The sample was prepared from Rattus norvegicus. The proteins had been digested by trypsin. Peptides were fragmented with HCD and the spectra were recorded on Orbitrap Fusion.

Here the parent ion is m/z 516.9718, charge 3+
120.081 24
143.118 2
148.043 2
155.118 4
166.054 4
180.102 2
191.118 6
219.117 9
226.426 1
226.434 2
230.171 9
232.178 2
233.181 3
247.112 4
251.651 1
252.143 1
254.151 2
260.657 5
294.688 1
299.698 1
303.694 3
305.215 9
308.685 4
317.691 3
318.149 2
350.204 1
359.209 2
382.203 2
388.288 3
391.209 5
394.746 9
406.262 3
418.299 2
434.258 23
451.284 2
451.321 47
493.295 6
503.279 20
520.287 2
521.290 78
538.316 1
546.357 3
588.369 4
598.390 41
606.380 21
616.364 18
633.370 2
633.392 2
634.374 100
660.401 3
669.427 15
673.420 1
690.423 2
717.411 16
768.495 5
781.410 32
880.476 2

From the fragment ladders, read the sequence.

The uncharged mass of the precursor at m/z 516.9718 (3+) is 1547.894 Da.

The y series is read from the C-terminus and starts from water plus a proton (19.018):
y1 451.321: +432.303 = K(+304.21)
y2 598.390: +147.069 = F
y3 669.427: +71.037 = A
y4 768.495: +99.068 = V
From the end of the y ladder to the whole peptide (MH+): 780.41 = a stretch that the mass alone does not identify

With a proton (1.007) as the starting point, the b ladder from the N-terminus reads:
b1 434.258: +433.251 = E with the terminal +304.21
b2 521.290: +87.032 = S
b3 634.374: +113.084 = L/I
b4 781.410: +147.036 = M(+15.99)
b5 880.476: +99.066 = V
Last b -> MH+ - H2O (whole peptide): 650.41 = a stretch that the mass alone does not identify

The peptide that matches is (tmtpro)-ESIM(ox)VAFK(tmtpro), with a calculated mass of 1547.888 Da. The mass differences alone cannot distinguish L from I.

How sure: secure
What each peak is:
120.081 immonium F
219.117 internal M(ox)V-28
247.112 internal M(ox)V
299.698 y2^2
305.215 cleaved tag
318.149 internal M(ox)VA
406.262 a1
434.258 b1
451.321 y1
493.295 a2
503.279 b2-18
521.290 b2
598.390 y2
606.380 a3
616.364 b3-18
634.374 b3
669.427 y3
717.411 b4-64
768.495 y4
781.410 b4
880.476 b5